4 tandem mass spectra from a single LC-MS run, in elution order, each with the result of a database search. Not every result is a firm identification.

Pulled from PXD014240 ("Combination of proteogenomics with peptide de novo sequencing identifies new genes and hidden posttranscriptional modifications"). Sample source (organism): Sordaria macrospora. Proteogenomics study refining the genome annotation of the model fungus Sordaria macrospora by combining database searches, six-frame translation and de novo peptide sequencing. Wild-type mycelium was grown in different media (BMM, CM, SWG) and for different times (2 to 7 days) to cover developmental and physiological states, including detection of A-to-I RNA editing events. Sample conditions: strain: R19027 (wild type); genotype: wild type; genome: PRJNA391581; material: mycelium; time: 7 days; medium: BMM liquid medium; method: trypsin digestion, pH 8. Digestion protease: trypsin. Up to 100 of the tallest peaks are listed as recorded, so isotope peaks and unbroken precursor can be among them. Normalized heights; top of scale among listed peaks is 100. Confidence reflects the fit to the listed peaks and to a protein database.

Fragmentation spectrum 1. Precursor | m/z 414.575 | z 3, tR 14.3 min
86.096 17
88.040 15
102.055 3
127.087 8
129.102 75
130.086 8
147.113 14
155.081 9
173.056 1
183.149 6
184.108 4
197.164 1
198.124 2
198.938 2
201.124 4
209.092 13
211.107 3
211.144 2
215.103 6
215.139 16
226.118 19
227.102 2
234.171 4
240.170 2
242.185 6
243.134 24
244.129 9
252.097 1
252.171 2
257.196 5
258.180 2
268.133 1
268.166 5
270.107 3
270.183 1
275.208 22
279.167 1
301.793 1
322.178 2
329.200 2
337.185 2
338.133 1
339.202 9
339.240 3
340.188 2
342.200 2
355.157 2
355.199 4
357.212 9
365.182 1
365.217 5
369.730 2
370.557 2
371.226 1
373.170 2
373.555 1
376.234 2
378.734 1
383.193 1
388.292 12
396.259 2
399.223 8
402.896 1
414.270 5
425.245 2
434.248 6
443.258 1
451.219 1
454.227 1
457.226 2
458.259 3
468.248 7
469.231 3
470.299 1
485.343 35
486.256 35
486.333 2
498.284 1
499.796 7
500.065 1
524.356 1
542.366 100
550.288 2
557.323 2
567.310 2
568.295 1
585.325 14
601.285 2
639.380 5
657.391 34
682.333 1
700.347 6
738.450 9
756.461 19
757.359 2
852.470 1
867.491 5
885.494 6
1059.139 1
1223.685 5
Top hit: unidentified
Part of the spectrum fits: DKLEVNGPIKK (3+, m/z 414.25): 147.113 is y1 | 244.129 is b2 | 275.208 is y2 | 357.212 is b3 | 388.292 is y3 | 485.343 is y4 | 486.256 is b4 | 542.366 is y5 | 585.325 is b5

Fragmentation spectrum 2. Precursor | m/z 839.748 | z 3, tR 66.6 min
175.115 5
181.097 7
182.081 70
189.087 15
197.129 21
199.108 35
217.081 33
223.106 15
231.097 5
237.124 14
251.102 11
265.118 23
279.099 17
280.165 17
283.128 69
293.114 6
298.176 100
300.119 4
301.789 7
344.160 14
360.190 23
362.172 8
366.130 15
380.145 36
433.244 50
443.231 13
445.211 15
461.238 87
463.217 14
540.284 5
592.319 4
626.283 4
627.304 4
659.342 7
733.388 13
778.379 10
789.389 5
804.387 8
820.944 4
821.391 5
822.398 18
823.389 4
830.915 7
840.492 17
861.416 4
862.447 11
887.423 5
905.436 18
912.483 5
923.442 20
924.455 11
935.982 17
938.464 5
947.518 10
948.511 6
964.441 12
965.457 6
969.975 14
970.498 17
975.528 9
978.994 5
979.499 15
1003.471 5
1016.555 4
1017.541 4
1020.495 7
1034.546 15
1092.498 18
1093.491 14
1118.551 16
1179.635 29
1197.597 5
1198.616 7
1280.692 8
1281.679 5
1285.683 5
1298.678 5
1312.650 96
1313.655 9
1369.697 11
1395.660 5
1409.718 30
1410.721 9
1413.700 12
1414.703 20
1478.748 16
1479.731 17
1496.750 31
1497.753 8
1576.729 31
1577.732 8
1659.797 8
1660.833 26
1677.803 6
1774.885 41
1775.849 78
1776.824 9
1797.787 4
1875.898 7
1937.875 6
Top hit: unidentified

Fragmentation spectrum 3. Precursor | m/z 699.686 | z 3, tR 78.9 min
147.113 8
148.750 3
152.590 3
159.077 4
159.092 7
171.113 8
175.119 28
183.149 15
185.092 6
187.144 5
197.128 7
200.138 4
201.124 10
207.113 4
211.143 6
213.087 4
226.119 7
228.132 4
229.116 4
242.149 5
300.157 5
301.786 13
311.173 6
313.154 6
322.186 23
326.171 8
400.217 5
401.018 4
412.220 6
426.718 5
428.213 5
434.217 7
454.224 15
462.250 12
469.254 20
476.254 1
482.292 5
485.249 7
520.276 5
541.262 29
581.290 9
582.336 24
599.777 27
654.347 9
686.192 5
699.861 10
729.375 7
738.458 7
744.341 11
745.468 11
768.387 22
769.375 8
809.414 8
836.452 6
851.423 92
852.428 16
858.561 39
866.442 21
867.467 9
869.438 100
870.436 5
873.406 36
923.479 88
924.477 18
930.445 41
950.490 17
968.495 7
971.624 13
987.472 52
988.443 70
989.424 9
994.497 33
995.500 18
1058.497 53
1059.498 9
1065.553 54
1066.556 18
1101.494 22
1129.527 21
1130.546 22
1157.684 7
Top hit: unidentified

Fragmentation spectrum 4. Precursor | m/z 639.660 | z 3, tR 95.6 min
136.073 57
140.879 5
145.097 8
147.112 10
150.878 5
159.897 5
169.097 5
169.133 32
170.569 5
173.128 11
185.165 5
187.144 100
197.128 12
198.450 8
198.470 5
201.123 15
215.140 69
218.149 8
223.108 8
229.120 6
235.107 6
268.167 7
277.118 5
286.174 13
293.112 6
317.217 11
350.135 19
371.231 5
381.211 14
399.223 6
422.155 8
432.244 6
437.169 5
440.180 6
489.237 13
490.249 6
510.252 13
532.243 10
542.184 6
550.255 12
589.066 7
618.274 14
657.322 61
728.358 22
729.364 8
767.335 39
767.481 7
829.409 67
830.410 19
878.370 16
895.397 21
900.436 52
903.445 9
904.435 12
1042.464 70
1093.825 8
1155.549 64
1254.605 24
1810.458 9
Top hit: no peptide assigned